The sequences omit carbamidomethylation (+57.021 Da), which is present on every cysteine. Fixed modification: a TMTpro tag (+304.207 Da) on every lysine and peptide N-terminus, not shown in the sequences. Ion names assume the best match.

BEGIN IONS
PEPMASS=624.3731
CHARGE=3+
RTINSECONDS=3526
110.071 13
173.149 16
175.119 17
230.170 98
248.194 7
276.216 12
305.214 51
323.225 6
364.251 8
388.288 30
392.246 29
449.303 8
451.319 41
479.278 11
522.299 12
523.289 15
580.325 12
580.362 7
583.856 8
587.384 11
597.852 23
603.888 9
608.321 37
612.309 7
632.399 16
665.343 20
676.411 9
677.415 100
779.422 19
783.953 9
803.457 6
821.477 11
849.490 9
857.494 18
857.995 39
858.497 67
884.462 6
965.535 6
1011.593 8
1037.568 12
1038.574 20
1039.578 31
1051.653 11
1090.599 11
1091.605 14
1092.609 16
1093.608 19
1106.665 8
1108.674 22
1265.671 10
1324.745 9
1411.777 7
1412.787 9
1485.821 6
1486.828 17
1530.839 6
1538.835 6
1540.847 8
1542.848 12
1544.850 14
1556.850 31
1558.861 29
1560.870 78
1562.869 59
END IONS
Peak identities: 305.214 cleaved tag, 364.251 a1, 392.246 b1, 451.319 y1, 479.278 b2, 580.325 a3, 580.362 y2, 587.384 internal-GPK, 597.852 b6^2, 603.888 y5^2, 608.321 b3, 632.399 y6^2, 665.343 b4, 677.415 y3
Rank 1: SSEGPKPEK [firm]
Molecular formula: C64[13C]21H142N14[15N]6O25
Monoisotopic mass: 1870.0982 Da
Precursor error: -0.4 ppm
Bonds covered: 7 of 8
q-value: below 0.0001
Protein match: Protein PRRC2C (PRRC2C, Q9Y520)
Protein positions: 975-983
Organism: Homo sapiens
Measured neutral mass: 1870.097 Da

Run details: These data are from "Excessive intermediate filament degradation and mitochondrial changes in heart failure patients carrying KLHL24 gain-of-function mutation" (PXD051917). The sample analysed here came from Homo sapiens. The enzyme used for digestion was trypsin. Acquisition: HCD on Orbitrap Exploris 480.